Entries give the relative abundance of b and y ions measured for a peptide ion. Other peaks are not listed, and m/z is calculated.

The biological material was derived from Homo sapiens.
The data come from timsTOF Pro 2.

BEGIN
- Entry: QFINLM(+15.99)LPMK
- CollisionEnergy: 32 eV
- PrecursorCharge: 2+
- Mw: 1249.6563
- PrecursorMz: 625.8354
Ion m/z    rel. int.  label
--------------------------------
276.134    21.0       b2
389.218    46.8       b3
748.410    100.0      y6
862.453    58.9       y7
876.465    40.3       b7
975.537    37.1       y8
END

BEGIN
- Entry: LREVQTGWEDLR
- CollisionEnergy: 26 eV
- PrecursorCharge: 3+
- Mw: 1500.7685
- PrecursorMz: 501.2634
Ion m/z    rel. int.  label
--------------------------------
288.203    64.9       y2
399.235    36.7       b3
403.230    51.3       y3
498.303    100.0      b4
532.273    69.2       y4
626.362    51.3       b5
718.352    50.4       y5
775.373    87.2       y6
784.431    31.6       b7
876.421    20.5       y7
END

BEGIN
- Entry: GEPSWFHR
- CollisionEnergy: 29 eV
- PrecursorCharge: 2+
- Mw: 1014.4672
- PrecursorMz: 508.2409
Ion m/z    rel. int.  label
--------------------------------
284.124    10.8       b3
312.178    17.1       y2
371.156    15.9       b4
459.246    21.4       y3
557.235    12.0       b5
645.326    43.6       y4
704.304    8.8        b6
732.358    53.4       y5
829.410    100.0      y6
841.363    9.7        b7
END

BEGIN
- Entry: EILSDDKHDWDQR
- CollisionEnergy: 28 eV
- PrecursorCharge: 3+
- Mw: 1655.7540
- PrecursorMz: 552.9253
Ion m/z    rel. int.  label
--------------------------------
243.134    30.8       b2
303.178    61.6       y2
356.218    20.9       b3
360.159    21.9       y5^2
418.204    6.5        y3
428.688    12.9       y6^2
443.250    7.4        b4
492.736    13.3       y7^2
550.249    23.4       y8^2
558.277    10.3       b5
604.284    20.3       y4
607.763    21.7       y9^2
651.279    60.4       y10^2
677.799    13.7       b11^2
707.821    100.0      y11^2
719.311    29.5       y5
764.363    18.1       y12^2
801.399    4.2        b7
856.370    15.2       y6
984.465    8.6        y7
1301.551   6.5        y10
END

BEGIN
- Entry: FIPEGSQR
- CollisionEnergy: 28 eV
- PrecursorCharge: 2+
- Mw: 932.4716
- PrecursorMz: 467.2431
Ion m/z    rel. int.  label
--------------------------------
261.160    3.5        b2
303.178    7.2        y2
390.210    3.2        y3
447.231    26.4       y4
544.277    0.7        b5
576.274    31.1       y5
631.309    3.5        b6
673.326    100.0      y6
786.410    1.8        y7
END

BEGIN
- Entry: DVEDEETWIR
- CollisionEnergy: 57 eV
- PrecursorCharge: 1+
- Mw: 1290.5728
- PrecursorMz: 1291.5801
Ion m/z    rel. int.  label
--------------------------------
575.330    42.3       y4
704.373    83.3       y5
717.257    26.9       b6
818.305    39.7       b7
833.415    100.0      y6
948.442    12.8       y7
1176.553   14.1       y9
END